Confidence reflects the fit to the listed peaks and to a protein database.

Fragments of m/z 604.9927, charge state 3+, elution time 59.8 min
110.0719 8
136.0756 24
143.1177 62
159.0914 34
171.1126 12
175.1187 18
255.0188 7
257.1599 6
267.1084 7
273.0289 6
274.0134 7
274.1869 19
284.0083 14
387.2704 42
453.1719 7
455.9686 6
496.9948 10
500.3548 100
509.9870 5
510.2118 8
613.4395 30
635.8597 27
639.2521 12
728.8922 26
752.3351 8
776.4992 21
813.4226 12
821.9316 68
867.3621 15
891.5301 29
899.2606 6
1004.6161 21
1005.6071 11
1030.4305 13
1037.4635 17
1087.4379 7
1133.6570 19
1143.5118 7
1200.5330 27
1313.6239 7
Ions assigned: 175.1187 y1 +R; 274.1869 y2 +V; 387.2704 y3 +L; 500.3548 y4 +L; 613.4395 y5 +I; 776.4992 y6 +Y; 891.5301 y7 +D; 1004.6161 y8 +I; 1133.6570 y9 +E; 635.8597 y10 2+ +H; 728.8922 y12 2+ +GE; 821.9316 y13 2+ +W; 171.1126 b2 +GI; 1037.4635 b9; 1200.5330 b10 +Y; 1313.6239 b11 +I; 257.1599 y2-NH3; 813.4226 y13-NH3 2+; 143.1177 a2; 267.1084 EH internal; 453.1719 GEHE internal; 510.2118 WGEH internal; 110.0719 imm. H; 136.0756 imm. Y; 159.0914 imm. W
Shortlist:
1. GIWGEHEIDYILLVR: firm, 99%
Calculated monoisotopic mass: 1811.9570 Da
Explained intensity: 83%
Protein match: Isopentenyl-diphosphate Delta-isomerase 1 (IDI1, Q13907)
Protein positions: 142-156
Organism: Homo sapiens
Observed mass: 1811.956 Da
Order not fixed by the main ion series: G1-I2, G4-E5

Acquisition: In terms of species, the sample is from Homo sapiens. MS2 fragmentation method: HCD.